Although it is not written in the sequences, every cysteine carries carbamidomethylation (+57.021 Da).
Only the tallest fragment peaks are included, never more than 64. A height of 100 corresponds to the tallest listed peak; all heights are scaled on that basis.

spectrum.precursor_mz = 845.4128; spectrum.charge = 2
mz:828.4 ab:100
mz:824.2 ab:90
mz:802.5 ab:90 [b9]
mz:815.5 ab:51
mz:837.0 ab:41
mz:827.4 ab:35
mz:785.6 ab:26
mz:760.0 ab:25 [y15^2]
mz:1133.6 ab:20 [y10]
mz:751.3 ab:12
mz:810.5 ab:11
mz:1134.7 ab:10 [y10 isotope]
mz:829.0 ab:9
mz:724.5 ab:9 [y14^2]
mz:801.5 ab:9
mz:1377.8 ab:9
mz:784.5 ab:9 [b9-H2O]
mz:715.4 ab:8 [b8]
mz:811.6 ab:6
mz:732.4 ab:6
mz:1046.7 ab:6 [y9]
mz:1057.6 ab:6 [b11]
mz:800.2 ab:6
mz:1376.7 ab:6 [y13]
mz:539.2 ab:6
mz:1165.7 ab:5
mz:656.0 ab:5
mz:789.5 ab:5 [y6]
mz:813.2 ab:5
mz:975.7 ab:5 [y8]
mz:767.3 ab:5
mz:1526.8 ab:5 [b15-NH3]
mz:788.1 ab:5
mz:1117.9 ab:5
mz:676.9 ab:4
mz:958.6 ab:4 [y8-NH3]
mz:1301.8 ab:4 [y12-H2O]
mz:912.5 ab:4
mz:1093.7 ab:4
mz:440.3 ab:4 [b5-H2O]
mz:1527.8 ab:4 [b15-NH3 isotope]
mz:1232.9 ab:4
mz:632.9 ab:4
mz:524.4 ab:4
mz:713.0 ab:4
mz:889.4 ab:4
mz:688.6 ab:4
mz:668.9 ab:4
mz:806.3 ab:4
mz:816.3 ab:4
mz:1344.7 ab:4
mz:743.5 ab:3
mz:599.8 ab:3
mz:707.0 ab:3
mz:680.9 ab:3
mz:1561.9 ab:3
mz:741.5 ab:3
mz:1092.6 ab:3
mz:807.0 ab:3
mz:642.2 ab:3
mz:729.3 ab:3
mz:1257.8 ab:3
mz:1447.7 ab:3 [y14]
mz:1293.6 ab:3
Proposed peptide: [Carbamyl]-QAAGSVSASVRENQDK
Estimated confidence: 0.90
Other possibilities: none
Modifications: carbamylation on the N-terminus
Molecular formula: C66H112N24O28
Mass error: +1.9 ppm
From protein: UPF0478 protein YtxG (ytxG, P40779)
Organism: Bacillus subtilis
Neutral mass: 1688.811 Da
Order not shown by the fragments: G4-V6, E12-K16

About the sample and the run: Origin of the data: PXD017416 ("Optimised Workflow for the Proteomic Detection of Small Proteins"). The material is from Bacillus subtilis subsp. subtilis str. 168. Sample details: strain: 168 trp+; material: cells; extract: Lys-C digest; method: LTQ Orbitrap Elite, CID. The fragments were produced by CID. Fragment tolerance: 0.5 m/z.